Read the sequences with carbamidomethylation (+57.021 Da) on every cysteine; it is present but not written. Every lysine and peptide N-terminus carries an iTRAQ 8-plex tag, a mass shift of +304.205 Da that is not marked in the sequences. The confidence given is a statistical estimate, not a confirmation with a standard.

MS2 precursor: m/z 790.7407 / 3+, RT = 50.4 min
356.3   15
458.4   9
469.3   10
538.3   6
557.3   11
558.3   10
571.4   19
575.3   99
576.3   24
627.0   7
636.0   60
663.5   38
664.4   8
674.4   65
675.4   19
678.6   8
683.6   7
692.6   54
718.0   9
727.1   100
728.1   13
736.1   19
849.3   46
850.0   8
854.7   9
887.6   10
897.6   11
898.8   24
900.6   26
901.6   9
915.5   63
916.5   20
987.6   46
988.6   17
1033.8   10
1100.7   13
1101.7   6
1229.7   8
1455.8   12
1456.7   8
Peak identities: 575.3 is y5, 674.4 is y6 +V, 900.6 is y8 +LL, 987.6 is y9 +S, 1100.7 is y10 +L, 1229.7 is y11 +E, 1455.8 is y13 +PE, 854.7 is y15 2+ +DH, 663.5 is b4, 915.5 is b6 +DH, 458.4 is b6 2+, 571.4 is b8 2+ +PE, 636.0 is b9 2+ +E, 692.6 is b10 2+ +L, 736.1 is b11 2+ +S, 849.3 is b13 2+ +LL, 898.8 is b14 2+ +V, 557.3 is y5-H2O, 897.6 is b6-H2O, 627.0 is b9-H2O 2+, 683.6 is b10-H2O 2+, 727.1 is b11-H2O 2+, 887.6 is a6, 576.3 is y5 M+1, 664.4 is b4 M+1, 675.4 is y6 M+1, 901.6 is y8 M+1, 916.5 is b6 M+1, 988.6 is y9 M+1, 1101.7 is y10 M+1, 1456.7 is y13 M+1
Rank 1: SGVDDHPEELSLLVPTSDR
Chance of being right: 0.90
Close rivals: n/a
Modifications: only the fixed ones
Molecular formula: C94[13C]7H164N27[15N]O37
Precursor error: -0.6 ppm
Bond coverage: 8 of 18
Order not fixed by the main ion series: S1-D4, D5-H6, P7-E8, P15-R19

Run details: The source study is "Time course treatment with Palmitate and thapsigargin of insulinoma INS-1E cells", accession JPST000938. The sample was sourced from Rattus rattus. Sample details: material: INS-1E insulinoma cells; strain: INS-1E. Proteins were proteolysed with trypsin. Peptides were fragmented with CID and the spectra were recorded on LTQ Orbitrap Velos. Low-resolution MS/MS; allow 0.5 m/z on fragment masses.